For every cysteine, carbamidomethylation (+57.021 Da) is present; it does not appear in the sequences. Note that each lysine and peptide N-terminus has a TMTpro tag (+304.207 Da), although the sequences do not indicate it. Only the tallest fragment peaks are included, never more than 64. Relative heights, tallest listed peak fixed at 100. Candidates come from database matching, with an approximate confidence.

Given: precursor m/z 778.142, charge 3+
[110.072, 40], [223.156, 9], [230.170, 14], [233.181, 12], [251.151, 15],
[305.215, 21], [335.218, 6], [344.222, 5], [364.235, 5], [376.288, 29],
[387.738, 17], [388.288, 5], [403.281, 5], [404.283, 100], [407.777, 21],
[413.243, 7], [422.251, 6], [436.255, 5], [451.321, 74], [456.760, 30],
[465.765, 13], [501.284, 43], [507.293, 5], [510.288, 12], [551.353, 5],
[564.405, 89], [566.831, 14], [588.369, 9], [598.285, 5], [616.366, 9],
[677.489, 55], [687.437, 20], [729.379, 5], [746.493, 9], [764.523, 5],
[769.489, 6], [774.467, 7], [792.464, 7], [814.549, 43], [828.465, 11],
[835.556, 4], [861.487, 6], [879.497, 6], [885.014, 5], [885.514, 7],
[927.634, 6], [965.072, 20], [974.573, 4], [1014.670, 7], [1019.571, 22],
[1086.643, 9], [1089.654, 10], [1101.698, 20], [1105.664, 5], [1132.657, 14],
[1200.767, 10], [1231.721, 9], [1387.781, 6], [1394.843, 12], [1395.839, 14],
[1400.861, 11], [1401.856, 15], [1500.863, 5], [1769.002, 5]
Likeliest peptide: VPSVSSSALVSSLHLLK, probability 0.99
PTMs: only the fixed ones
Molecular formula: C93[13C]14H184N22[15N]4O30
Matched intensity: 67%
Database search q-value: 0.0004
Protein match: Coatomer subunit gamma-1 (COPG1, Q9Y678)
Measured neutral mass: 2331.404 Da
Peak annotations: H immonium = 110.072, int LH-CO = 223.156, int LH = 251.151, whole tag = 305.215, int LHL = 364.235, a1 = 376.288, b1 = 404.283, y4++ = 407.777, y1 = 451.321, y7++ = 551.353, y2 = 564.405, b3 = 588.369, y3 = 677.489, b4 = 687.437, b5 = 774.467, y4 = 814.549, b14++ = 828.465, b15++ = 885.014, b15++ isotope = 885.514, y5 = 927.634, y16++ = 965.072, y6 = 1014.670, b8 = 1019.571, y7 = 1101.698, b9 = 1132.657, y8 = 1200.767, b10 = 1231.721, b12-H2O = 1387.781, b13-H2O = 1500.863, b15 = 1769.002

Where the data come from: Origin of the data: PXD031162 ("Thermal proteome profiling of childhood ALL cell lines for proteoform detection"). The sample was obtained from Homo sapiens. Sample conditions: material: cells; health: childhood B cell precursor acute lymphoblastic leukemia; extract: soluble protein after heat treatment; fraction: 56. Enzyme: trypsin. MS/MS on Q Exactive HF, fragmentation by HCD.